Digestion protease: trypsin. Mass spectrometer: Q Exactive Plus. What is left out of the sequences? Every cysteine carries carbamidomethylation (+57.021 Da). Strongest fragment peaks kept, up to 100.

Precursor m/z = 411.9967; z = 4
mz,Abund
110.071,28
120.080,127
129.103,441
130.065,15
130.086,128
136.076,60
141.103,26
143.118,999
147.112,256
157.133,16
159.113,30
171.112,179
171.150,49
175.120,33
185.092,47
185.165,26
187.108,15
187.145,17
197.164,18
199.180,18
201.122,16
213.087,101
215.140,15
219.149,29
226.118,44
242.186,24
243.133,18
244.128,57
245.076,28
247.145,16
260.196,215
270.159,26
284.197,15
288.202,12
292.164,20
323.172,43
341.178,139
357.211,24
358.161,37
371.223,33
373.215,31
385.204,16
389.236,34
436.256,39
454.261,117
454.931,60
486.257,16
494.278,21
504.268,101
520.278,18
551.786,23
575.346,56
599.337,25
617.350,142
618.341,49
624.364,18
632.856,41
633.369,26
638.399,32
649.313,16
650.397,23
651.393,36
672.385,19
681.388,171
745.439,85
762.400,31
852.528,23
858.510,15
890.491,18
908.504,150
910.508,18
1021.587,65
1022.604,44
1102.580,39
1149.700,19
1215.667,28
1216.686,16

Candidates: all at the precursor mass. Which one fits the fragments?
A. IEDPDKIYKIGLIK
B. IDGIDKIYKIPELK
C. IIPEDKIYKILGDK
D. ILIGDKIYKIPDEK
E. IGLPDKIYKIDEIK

Select E (IGLPDKIYKIDEIK).

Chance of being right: 99%
Peaks accounted for: 129.103 -> y1-H2O; 130.086 -> y1-NH3; 136.076 -> imm. Y; 143.118 -> a2; 147.112 -> y1; 171.112 -> b2; 185.092 -> internal PD-CO; 213.087 -> internal PD; 215.140 -> internal EI-CO; 242.186 -> y2-H2O; 243.133 -> internal EI; 244.128 -> y4-NH3(2+); 245.076 -> internal DE; 260.196 -> y2; 284.197 -> b3; 292.164 -> internal YK; 341.178 -> internal PDK; 357.211 -> internal DKI; 358.161 -> internal IDE; 371.223 -> y3-H2O; 389.236 -> y3; 454.261 -> internal LPDK; 486.257 -> y4-H2O; 504.268 -> y4; 520.278 -> internal DKIY; 575.346 -> y9(2+); 599.337 -> y5-H2O; 617.350 -> y5; 624.364 -> b6; 632.856 -> y10(2+); 672.385 -> y11-H2O(2+); 681.388 -> y11(2+); 745.439 -> y6; 890.491 -> y7-H2O; 908.504 -> y7; 1021.587 -> y8; 1149.700 -> y9